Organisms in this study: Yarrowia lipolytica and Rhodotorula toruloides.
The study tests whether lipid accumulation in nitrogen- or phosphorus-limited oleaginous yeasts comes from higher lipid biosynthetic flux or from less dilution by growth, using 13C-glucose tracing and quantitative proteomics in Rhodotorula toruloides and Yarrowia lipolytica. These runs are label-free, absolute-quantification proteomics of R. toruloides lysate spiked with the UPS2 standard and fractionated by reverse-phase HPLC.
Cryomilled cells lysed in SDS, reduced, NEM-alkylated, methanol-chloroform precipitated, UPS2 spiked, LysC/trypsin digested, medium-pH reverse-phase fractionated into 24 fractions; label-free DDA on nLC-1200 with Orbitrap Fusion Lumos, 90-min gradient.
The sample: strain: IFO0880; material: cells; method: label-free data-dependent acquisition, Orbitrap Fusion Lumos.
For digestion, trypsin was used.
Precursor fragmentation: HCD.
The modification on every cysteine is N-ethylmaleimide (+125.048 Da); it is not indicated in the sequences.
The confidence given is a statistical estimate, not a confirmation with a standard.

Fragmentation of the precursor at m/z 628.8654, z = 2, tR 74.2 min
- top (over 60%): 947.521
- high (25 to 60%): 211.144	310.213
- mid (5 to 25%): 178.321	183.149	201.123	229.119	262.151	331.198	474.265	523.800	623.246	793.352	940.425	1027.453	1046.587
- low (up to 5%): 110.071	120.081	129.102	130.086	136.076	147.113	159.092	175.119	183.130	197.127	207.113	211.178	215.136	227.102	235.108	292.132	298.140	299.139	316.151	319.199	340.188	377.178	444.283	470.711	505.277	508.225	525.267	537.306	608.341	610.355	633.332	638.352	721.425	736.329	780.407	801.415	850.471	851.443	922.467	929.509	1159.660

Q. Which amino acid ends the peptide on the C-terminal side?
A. K, lysine.

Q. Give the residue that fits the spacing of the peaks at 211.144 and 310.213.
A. The distance between the peaks is 99.069, which fits the residue mass of valine (V), 99.068.

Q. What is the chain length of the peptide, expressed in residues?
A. 11 amino acid residues.

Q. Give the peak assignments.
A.
m/z 947.521: y8
m/z 211.144: b2
m/z 310.213: b3
m/z 183.149: a2
m/z 1046.587: y9
m/z 474.265: y8(2+)
m/z 523.800: y9(2+)
m/z 1159.660: y10
m/z 147.113: y1
m/z 608.341: y5
m/z 721.425: y6
m/z 850.471: y7
m/z 525.267: internal PEIAN
m/z 638.352: internal PEIANL
m/z 136.076: immonium Y
m/z 129.102: y1-18
m/z 227.102: internal PE
m/z 130.086: y1-17
m/z 537.306: y4
m/z 340.188: internal PEI
m/z 929.509: y8-18
m/z 197.127: internal VP

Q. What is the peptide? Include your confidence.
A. PLVPEIANLYK
Certainty: 0.99
Next best: none found

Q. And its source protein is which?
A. E2 ubiquitin-conjugating enzyme (Rt10032_c03g1517, A0A511KAW0, Rhodotorula toruloides), residues 544 to 554; the same sequence is also encoded elsewhere (other genes: 2).

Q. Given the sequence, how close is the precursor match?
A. The error is -1.1 ppm, given a calculated m/z of 628.8661.